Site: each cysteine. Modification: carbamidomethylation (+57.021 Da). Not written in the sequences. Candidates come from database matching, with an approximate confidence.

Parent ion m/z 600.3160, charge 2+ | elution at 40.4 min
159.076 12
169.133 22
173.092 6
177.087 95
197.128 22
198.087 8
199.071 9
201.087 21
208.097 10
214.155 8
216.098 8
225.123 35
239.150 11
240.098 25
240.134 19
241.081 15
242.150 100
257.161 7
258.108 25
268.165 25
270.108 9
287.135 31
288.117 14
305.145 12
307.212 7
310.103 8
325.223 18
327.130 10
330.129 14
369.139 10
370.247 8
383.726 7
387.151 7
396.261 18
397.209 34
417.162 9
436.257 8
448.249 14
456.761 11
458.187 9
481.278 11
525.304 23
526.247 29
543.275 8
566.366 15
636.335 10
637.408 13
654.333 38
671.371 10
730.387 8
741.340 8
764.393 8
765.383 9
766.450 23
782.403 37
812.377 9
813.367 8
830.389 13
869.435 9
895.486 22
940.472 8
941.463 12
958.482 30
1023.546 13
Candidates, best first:
#1 LQKPVAEEQSA: 99%
PTMs: none
Theoretical neutral mass: 1198.6194 Da
Bond coverage: 7 of 10
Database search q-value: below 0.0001
Protein: Oligopeptide/dipeptide ABC transporter, ATP-binding protein (SPO3777, Q5LLY8)
Measured neutral mass: 1198.617 Da
Labelled peaks: 159.08 is y2-H2O; 169.13 is int PV-CO; 173.09 is int AE-CO; 177.09 is y2; 197.13 is int PV; 198.09 is int QS-H2O; 201.09 is int AE; 214.16 is a2; 216.10 is int QS; 225.12 is b2-NH3; 240.10 is int EQ-H2O; 242.15 is b2; 257.16 is int QK; 258.11 is int EQ; 268.17 is int PVA; 287.14 is y3-H2O; 288.12 is y3-NH3; 305.15 is y3; 325.22 is int KPV; 330.13 is int AEE; 369.14 is int EEQ-H2O; 370.25 is b3; 383.73 is b7^2+; 387.15 is int EEQ; 396.26 is int KPVA; 397.21 is int PVAE; 417.16 is y4-NH3; 448.25 is b8^2+; 458.19 is int AEEQ; 526.25 is int PVAEE; 566.37 is b5; 637.41 is b6; 766.45 is b7; 812.38 is y8-H2O; 813.37 is y8-NH3; 830.39 is y8; 895.49 is b8; 940.47 is y9-H2O; 941.46 is y9-NH3; 958.48 is y9; 1023.55 is b9

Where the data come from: The study's record names Alteromonas macleodii and Ruegeria pomeroyi DSS-3. The sample: strain: DSS-3; material: cells; medium: acetate. Enzyme used for proteolysis: trypsin. MS/MS acquired on Orbitrap Fusion.